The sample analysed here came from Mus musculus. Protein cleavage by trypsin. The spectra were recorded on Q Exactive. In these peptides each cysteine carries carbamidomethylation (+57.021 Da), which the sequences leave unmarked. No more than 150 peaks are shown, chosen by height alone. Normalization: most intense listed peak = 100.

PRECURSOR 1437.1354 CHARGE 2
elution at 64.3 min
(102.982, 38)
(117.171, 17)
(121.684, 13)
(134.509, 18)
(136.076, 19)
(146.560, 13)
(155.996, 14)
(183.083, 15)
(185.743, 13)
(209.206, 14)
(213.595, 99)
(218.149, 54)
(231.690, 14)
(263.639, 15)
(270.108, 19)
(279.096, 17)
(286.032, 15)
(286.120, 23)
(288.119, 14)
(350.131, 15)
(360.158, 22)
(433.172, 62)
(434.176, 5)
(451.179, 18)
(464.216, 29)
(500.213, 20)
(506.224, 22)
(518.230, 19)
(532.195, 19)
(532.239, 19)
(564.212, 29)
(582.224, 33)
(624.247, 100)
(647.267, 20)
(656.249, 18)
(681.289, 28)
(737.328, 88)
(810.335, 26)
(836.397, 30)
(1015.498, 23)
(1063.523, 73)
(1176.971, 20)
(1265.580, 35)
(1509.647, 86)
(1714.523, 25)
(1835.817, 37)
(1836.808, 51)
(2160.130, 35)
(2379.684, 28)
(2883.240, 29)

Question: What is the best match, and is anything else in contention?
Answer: YDATMVEINPMVEDSDGK[Acetyl]VLCMDAK [99%]

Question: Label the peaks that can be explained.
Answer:
Y immonium	136.076
y2	218.149
internal DAT-H2O	270.108
b2	279.096
internal DAT	288.119
b3	350.131
internal MVE	360.158
b4-H2O	433.172
b4-H2O+i	434.176
b4	451.179
y4	464.216
b5-H2O	564.212
b5	582.224
y5	624.247
b6	681.289
y6	737.328
b7	810.335
y7	836.397
y9	1063.523
y11	1265.580
y13	1509.647
y16	1836.808

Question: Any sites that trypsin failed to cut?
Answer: Missed sites: 0.